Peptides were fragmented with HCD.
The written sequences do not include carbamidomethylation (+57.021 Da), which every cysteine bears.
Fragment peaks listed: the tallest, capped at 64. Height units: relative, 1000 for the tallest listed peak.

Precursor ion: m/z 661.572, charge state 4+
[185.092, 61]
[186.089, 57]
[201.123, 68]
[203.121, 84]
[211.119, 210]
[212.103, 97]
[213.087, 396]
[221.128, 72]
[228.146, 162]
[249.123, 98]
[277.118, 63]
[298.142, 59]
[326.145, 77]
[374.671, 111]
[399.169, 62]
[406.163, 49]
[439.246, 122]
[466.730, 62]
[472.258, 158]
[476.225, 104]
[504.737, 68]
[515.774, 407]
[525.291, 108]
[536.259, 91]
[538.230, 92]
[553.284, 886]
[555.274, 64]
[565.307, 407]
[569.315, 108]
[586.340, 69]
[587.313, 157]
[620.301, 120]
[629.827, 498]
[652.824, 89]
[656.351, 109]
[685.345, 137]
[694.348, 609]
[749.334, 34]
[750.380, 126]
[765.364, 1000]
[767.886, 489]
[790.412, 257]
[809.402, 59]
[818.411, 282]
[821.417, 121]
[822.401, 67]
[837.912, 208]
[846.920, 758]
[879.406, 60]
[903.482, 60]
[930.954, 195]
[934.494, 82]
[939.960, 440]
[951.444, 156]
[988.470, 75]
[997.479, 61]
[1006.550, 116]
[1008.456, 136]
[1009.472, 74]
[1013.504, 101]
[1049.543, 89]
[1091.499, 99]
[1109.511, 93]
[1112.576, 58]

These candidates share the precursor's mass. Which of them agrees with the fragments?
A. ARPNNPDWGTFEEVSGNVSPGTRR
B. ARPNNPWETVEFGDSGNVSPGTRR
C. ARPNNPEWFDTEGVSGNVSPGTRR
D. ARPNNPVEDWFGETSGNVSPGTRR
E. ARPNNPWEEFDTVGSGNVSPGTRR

(A)
Matched b and y ions: 21 for A, 8 for B, 9 for C, 8 for D and 8 for E.

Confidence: 0.99
Explained peaks:
185.092	int(SP)
211.119	b2-NH3
212.103	int(PN)
213.087	int(PD)
221.128	int(TF-CO)
228.146	b2
249.123	int(TF)
277.118	int(FE)
326.145	int(PNN)
374.671	b7-NH3^2
399.169	int(PDW)
406.163	int(FEE)
439.246	b4
472.258	y9^2
476.225	b8^2
504.737	b9^2
515.774	y10^2
525.291	a5
536.259	b5-NH3
538.230	int(PNNPD)
553.284	b5
565.307	y11^2
569.315	y5-NH3
586.340	y5
629.827	y12^2
656.351	y6-NH3
685.345	y13-H2O^2
694.348	y13^2
765.364	b7
767.886	y14^2
809.402	y15-H2O^2
818.411	y15^2
837.912	y16-H2O^2
846.920	y16^2
879.406	b16^2
930.954	y17-H2O^2
939.960	y17^2
951.444	b8
988.470	y18-H2O^2
997.479	y18^2
1008.456	b9
1013.504	y10-NH3
1091.499	b10-H2O
1109.511	b10
1112.576	y11-NH3